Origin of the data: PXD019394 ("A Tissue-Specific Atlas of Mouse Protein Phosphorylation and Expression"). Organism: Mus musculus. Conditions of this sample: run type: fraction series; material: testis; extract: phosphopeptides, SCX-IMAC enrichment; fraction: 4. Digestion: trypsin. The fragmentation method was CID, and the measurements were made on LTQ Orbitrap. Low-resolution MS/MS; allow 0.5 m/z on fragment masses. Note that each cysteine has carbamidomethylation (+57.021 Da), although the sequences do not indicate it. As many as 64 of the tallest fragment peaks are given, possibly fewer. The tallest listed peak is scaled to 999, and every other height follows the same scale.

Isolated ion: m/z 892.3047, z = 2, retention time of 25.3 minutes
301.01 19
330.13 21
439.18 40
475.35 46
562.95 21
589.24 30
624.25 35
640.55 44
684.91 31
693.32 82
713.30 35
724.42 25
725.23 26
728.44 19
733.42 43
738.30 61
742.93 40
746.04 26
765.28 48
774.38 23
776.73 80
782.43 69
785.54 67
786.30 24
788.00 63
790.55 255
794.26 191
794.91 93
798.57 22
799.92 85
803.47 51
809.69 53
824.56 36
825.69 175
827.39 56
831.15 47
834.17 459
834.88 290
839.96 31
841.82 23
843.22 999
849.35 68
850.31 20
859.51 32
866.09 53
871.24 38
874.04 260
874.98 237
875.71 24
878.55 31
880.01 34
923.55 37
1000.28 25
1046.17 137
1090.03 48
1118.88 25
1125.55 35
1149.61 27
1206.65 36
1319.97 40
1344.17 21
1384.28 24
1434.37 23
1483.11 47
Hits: {"TRLAS(+79.97)ESANDDNEDS(+79.97)": "moderate", "T(+79.97)RLASESANDDNEDS(+79.97)": "very weak", "TRLAS(+79.97)ES(+79.97)ANDDNEDS": "very weak"}
Protein match: Hepatoma-derived growth factor-related protein 2 (Hdgfl2, Q3UMU9); Position in protein: 655-669; Species: Mus musculus
Annotation for the first candidate:
ion	m/z
y2	301.01
b13-H3PO4²⁺	693.32
b6	738.30
b8-H3PO4	798.57
b14²⁺	799.92
y14²⁺	841.82
parent-H3PO4²⁺	843.22
y7-NH3	871.24
y9	1046.17
b10	1125.55